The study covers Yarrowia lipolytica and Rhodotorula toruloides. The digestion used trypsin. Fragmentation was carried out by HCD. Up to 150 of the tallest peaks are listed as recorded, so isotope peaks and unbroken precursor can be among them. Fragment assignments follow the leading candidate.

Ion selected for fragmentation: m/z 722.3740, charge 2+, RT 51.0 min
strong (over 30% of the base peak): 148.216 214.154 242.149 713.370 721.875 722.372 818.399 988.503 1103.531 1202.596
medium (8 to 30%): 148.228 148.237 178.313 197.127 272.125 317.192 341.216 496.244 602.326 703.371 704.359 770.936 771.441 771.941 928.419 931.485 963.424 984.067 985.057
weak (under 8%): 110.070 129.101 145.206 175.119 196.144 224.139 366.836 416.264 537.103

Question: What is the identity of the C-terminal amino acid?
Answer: Arginine, i.e. R.

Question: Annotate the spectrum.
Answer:
mz,ion
175.12,y1
214.15,a2
224.14,b2-H2O
242.15,b2
272.13,VDG internal
317.19,y3
341.22,b3
416.26,y4
496.24,b5-NH3
602.33,y6
703.37,y7
713.37,prec-H2O++
722.37,prec++
818.40,y8
931.49,y9
988.50,y10
1103.53,y11
1202.60,y12

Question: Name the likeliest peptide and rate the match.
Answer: QLVDGIDTGEVAAR (99%)

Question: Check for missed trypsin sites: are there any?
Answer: None present.

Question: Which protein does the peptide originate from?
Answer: Calcium-channel protein CCH1 (RHTO0S_03e02916g, A0A061ATM7, Rhodotorula toruloides), residues 2108 to 2121; the same sequence is also encoded elsewhere (other genes: 2).

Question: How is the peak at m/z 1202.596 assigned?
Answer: The ion at m/z 1202.596 is y12, corresponding to the last 12 residues (VDGIDTGEVAAR), charge 1+.